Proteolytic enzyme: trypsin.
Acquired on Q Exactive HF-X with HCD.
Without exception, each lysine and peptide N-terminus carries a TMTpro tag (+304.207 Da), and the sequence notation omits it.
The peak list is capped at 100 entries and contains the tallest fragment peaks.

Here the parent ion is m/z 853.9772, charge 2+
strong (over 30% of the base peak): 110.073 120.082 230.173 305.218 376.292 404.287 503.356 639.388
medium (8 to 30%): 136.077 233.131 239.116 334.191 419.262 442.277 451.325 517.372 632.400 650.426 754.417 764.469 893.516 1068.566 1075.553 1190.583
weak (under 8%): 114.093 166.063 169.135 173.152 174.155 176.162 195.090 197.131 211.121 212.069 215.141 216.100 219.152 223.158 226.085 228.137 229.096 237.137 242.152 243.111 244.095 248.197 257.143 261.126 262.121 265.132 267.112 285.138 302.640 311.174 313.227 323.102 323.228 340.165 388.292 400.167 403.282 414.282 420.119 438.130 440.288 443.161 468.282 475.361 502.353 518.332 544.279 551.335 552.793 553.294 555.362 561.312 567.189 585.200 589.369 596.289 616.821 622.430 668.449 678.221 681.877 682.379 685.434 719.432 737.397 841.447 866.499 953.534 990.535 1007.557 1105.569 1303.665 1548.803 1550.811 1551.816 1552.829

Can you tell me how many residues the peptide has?
The peptide is 10 residues long.

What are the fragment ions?
451.325 y1; 639.388 y3; 754.417 y4; 841.447 y5; 1075.553 y7; 1190.583 y8; 1303.665 y9; 404.287 b1; 517.372 b2; 632.400 b3; 719.432 b4; 866.499 b5; 953.534 b6; 1068.566 b7; 737.397 y4-NH3; 376.292 a1; 120.082 immonium F; 305.218 intact tag

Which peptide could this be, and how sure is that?
VLDSFSN(deam)GMK [near certain, 99%]

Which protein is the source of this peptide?
Hemoglobin subunit beta (HBB, P02070, Bos taurus), residues 66 to 75.

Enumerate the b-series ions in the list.
b1, b2, b3, b4, b5, b6 and b7.

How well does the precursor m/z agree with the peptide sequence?
m/z (calc) = 853.9676; error = +11.3 ppm.

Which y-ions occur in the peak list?
y1, y3, y4, y5, y7, y8 and y9.